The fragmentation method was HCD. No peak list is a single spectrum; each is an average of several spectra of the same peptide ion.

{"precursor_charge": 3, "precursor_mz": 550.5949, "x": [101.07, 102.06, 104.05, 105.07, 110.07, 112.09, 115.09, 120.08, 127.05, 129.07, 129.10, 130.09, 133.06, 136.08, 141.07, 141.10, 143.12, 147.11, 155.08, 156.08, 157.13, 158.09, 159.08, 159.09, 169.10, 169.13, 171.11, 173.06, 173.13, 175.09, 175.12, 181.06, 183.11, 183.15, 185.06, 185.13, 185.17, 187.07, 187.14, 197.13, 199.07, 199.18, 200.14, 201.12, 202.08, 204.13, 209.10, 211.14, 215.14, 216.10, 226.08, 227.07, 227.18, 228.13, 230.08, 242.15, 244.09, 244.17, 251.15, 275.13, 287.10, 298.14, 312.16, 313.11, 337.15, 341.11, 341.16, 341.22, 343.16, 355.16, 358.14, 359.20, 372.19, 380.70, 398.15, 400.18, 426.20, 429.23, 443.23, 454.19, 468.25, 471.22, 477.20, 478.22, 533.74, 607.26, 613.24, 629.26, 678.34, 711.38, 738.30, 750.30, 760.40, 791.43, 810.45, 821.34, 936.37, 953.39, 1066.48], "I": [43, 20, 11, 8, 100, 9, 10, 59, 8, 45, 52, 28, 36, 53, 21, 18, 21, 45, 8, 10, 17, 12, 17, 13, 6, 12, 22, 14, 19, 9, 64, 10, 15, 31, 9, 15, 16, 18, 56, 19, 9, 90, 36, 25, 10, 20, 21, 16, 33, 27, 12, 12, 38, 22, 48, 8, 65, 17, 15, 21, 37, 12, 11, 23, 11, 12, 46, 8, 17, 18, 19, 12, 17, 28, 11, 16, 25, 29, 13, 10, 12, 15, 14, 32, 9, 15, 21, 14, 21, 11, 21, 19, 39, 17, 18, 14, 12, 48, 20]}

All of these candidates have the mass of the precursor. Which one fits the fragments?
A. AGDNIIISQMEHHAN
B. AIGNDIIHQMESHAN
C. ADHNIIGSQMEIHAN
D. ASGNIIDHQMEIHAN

A, sequence AGDNIIISQMEHHAN.

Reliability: secure
Identified fragments: 110.07 is imm H; 244.09 is b3; 953.39 is y8; 341.16 is y3; 129.07 is b2; 101.07 is a2; 287.10 is internal GDN; 133.06 is y1; 478.22 is y4; 216.10 is a3; 738.30 is y6; 1066.48 is y9; 102.06 is imm E; 358.14 is b4; 187.07 is y2-NH3; 343.16 is internal DNI; 400.18 is internal GDNI; 607.26 is y5; 471.22 is b5; 477.20 is y8²⁺; 443.23 is a5; 936.37 is y8-NH3; 226.08 is b3-H2O; 341.11 is b4-NH3; 398.15 is internal MEH; 104.05 is imm M; 454.19 is b5-NH3; 533.74 is y9²⁺; 341.22 is internal NII